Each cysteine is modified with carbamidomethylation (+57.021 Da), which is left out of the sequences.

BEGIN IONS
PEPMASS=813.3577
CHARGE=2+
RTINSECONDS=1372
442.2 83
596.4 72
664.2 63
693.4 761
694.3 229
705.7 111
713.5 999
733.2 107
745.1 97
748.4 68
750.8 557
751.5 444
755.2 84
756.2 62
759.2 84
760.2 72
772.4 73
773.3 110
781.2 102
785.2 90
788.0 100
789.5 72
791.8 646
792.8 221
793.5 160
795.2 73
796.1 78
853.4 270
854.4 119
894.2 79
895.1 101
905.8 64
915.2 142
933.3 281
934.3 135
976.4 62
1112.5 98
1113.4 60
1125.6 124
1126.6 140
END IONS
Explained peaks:
y4: 442.2
y6: 596.4
y7: 693.4
y7 M+1: 694.3
y13^2+: 713.5
b7-18: 755.2
b7: 773.3
y8: 853.4
y8 M+1: 854.4
b8-18: 915.2
b8: 933.3
b8 M+1: 934.3
y10: 1112.5
y10 M+1: 1113.4
Best candidate: EAPSECVCPPGPP[+15.9949]GR (possible, 60%); or EAPSECVCPP[+15.9949]GPPGR (unlikely, 10%)
Positional isomers that this scan does not fully resolve.
Neutral mass: 1624.701 Da

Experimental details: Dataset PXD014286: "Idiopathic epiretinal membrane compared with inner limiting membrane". organism=Homo sapiens. Recorded for this sample: material: epiretinal membrane; clinical group: idiopathic epiretinal membrane. Protein cleavage by trypsin. These are CID spectra acquired on Orbitrap Fusion. MS2 resolution: low (0.5 m/z tolerance).